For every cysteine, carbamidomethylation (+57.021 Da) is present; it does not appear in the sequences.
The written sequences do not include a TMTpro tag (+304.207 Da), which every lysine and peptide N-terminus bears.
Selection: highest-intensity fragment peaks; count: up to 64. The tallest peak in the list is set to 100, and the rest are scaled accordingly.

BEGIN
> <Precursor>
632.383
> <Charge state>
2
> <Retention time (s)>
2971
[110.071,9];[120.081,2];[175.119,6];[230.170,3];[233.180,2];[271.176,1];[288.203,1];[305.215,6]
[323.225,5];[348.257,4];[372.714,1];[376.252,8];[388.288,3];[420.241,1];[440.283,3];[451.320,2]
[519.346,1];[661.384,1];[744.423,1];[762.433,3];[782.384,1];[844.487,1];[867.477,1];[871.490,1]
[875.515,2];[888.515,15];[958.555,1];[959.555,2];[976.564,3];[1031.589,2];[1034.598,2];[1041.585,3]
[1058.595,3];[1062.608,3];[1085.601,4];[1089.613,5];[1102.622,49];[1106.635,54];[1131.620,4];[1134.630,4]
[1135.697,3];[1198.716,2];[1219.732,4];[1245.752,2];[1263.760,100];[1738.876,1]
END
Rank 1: APSTTLTLR
Estimated probability: 0.90
Modified residues: only the fixed ones; Theoretical neutral mass: 1262.7519 Da; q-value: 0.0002; Neutral mass: 1262.751 Da
Fragment ions: y1 (175.119), y2-NH3 (271.176), y2 (288.203), tag ion (305.215), a1 (348.257), b1 (376.252), b4 (661.384), b5-H2O (744.423), b5 (762.433), y8-NH3 (871.490), b6 (875.515), y8 (888.515), b7-H2O (958.555), b7 (976.564), precursor (1263.760)

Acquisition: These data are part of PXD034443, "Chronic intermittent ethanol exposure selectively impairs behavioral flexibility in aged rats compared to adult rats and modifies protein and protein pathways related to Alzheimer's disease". Biological source: Rattus norvegicus. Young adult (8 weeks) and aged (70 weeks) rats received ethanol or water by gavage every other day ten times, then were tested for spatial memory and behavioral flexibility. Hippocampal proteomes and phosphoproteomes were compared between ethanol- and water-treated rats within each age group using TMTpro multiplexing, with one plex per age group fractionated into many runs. Sample conditions: material: hippocampus; time: aged (70 weeks old at start); tmt mix: ethanol gavage and water gavage rats; fraction: 6. Proteolytic enzyme: trypsin. What were the spectra measured on? Q Exactive HF.